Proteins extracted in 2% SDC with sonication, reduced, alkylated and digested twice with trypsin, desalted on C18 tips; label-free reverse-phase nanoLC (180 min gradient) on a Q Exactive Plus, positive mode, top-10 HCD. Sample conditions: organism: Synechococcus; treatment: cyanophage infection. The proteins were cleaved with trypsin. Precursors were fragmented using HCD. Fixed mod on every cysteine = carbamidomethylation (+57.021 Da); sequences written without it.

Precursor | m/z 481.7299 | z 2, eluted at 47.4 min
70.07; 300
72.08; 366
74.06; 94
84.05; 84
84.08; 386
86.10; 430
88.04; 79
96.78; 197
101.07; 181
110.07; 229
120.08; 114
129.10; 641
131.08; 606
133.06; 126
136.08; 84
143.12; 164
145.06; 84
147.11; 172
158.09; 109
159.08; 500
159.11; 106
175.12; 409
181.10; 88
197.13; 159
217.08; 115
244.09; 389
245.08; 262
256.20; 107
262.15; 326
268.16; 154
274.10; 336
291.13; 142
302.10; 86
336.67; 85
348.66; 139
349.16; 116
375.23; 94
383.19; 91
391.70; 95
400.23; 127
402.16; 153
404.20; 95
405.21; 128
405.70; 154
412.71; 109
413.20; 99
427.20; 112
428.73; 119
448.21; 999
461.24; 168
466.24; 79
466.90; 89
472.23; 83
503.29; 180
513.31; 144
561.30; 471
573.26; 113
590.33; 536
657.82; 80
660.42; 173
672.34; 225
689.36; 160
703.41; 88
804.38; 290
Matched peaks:
84.05  immonium E-H2O
86.10  immonium L/I
88.04  immonium D
101.07  immonium Q
131.08  a2
158.09  y1-NH3
159.08  b2
175.12  y1
262.15  y2
274.10  b3
402.16  b4
448.21  y4
561.30  y5
672.34  y6-NH3
689.36  y6
804.38  y7
Top hit: SADQIGESR (confidence 99%)
Mods: none; Matched intensity: 41%; Bond coverage: 6 of 8; Specificity: one end was not made by the enzyme; Order not fixed by the main ion series: S1-A2, G6-E7